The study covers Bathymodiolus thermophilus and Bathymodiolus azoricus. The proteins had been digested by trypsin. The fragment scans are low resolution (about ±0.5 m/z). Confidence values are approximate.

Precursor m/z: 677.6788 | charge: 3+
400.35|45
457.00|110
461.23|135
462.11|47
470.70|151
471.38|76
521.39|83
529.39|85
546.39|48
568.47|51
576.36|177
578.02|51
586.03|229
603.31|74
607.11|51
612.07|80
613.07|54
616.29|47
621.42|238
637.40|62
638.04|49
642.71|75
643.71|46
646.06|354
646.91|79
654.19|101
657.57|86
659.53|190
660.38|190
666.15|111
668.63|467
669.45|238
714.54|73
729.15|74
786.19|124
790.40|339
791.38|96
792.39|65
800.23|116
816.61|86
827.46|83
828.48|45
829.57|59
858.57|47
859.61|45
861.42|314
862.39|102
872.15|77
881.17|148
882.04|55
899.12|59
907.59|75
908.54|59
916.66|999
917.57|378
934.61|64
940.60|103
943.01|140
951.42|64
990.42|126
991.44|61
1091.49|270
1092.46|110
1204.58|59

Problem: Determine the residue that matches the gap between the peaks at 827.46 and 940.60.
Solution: Gap: 113.14 | Match: leucine or isoleucine (L/I) | Residue mass: 113.08

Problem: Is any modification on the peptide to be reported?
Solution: No modifications to list.

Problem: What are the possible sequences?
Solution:
1. AKAEADKIITEADVDNAEK	very high, 99%

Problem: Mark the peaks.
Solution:
y4	461.23
y5	576.36
y7	790.40
y8	861.42
y9	990.42
y10	1091.49
y10^2+	546.39
y11	1204.58
y12^2+	659.53
y15^2+	816.61
y16^2+	881.17
y17^2+	916.66
y18^3+	654.19
b4	400.35
b8	827.46
b9	940.60
b9^2+	470.70
b10^2+	521.39
b11^2+	586.03
b12^2+	621.42
b15^2+	786.19
b18^2+	943.01
y4 iso1	462.11
y7 iso1	791.38
b8 iso1	828.48
y8 iso1	862.39
y9 iso1	991.44
y10 iso1	1092.46

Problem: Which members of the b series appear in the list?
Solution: b4, b8, b9, b10, b11, b12, b15 and b18.

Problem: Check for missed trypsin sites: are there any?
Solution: The enzyme failed to cut after K2 and K7, giving a count of 2.

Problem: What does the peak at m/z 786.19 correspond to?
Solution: Peak at m/z 786.19, assigned b15^2+: the first 15 residues (AKAEADKIITEADVD), charge 2+.

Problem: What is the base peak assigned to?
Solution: At m/z 916.66: y17^2+, corresponding to the last 17 residues (AEADKIITEADVDNAEK), charge 2+.